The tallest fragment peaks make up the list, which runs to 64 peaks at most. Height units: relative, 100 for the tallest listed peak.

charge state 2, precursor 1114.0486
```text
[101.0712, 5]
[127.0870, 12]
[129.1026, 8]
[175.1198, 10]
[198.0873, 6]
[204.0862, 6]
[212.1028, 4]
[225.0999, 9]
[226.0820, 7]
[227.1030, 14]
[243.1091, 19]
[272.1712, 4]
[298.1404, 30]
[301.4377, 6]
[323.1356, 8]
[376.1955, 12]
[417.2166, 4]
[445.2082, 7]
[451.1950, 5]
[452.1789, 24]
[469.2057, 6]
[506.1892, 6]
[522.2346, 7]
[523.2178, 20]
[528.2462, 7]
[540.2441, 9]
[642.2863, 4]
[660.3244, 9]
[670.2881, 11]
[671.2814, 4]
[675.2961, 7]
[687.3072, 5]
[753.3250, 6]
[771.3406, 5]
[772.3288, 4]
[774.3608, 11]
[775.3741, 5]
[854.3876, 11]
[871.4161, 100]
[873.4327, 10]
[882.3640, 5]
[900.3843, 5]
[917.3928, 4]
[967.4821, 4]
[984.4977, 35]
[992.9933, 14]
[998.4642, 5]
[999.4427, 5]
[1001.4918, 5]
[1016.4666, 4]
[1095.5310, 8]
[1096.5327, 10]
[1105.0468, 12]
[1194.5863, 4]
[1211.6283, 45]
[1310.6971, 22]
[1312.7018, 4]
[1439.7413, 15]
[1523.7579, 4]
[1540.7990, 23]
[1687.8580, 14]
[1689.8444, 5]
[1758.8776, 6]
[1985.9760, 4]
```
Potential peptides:
  QNPEAFTEVVQLPNHFSNR [confident]
Modifications: none | Formula: C98H147N29O31 | Calculated mass: 2226.0818 Da | Error: +0.4 ppm | Protein's organism: Equus caballus | Order not fixed by the main ion series: Q1-N2, P3-E4, V10-Q11, H15-F16, S17-N18
Identified fragments: 101.0712 (a1), 175.1198 (y1), 212.1028 (NP internal), 225.0999 (b2-H2O), 226.0820 (b2-NH3), 227.1030 (PE internal), 243.1091 (b2), 298.1404 (PEA internal), 323.1356 (b3-NH3), 376.1955 (y3), 445.2082 (PEAF internal), 451.1950 (b4-H2O), 452.1789 (b4-NH3), 469.2057 (b4), 522.2346 (b5-H2O), 523.2178 (b5-NH3), 540.2441 (b5), 660.3244 (y5), 670.2881 (b6-NH3), 675.2961 (PEAFTE internal), 687.3072 (b6), 771.3406 (b7-NH3), 774.3608 (y6), 854.3876 (y7-NH3), 871.4161 (y7), 900.3843 (b8-NH3), 917.3928 (b8), 967.4821 (y8-NH3), 984.4977 (y8), 992.9933 (y17^2+), 998.4642 (b9-H2O), 999.4427 (b9-NH3), 1016.4666 (b9), 1095.5310 (y9-NH3), 1096.5327 (y9-NH3 isotope), 1105.0468 (precursor-H2O^2+), 1194.5863 (y10-NH3), 1211.6283 (y10), 1310.6971 (y11), 1439.7413 (y12), 1523.7579 (y13-NH3), 1540.7990 (y13), 1687.8580 (y14), 1758.8776 (y15)

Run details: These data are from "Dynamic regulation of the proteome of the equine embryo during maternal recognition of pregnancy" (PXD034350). The sample was taken from Equus caballus. Experimental condition: material: embryo (conceptus). The enzyme used for digestion was trypsin. Tandem mass spectra were obtained on Q Exactive HF by means of HCD fragmentation.